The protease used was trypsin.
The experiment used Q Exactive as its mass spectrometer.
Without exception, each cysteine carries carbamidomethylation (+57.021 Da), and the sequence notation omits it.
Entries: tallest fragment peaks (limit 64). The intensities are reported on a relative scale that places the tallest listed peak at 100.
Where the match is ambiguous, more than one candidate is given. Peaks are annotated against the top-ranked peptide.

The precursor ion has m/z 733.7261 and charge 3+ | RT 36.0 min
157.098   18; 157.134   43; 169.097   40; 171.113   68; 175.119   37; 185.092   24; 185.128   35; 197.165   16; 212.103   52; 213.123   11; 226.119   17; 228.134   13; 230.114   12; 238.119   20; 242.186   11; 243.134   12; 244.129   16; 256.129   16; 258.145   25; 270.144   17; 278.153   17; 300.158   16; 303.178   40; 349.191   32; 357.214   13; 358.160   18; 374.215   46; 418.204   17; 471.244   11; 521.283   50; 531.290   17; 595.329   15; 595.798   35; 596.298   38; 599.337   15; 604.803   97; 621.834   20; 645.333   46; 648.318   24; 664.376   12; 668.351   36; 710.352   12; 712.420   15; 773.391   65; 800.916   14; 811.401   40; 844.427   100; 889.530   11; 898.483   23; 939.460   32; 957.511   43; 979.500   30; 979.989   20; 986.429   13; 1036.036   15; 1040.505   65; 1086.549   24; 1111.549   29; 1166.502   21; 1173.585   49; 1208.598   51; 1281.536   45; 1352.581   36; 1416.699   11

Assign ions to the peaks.
y7 at 844.427, y6 at 773.391, y10 at 1173.585, y5 at 645.333, y8 at 957.511, y1 at 175.119, y17++ at 979.500, y9 at 1086.549, b8 at 898.483, b11++ at 621.834, internal DLE at 358.160, y3 at 418.204, y4 at 531.290, internal LAD at 300.158, b5 at 599.337, y18++ at 1036.036, b6 at 712.420, y14++ at 800.916, b3 at 357.214, y12 at 1416.699, internal LDLE at 471.244, b2 at 242.186

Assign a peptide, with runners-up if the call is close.
KLDLELADKSEIAQNLNER - high
Probable second peptide in the scan: GLSPATQTDFVAMK (2+, m/z 733.37): b2 at 171.113, b3 at 258.145, y2 at 278.153, y3 at 349.191, y5 at 595.329, y6 at 710.352, y7 at 811.401, y8 at 939.460, y9 at 1040.505, y10 at 1111.549, y11 at 1208.598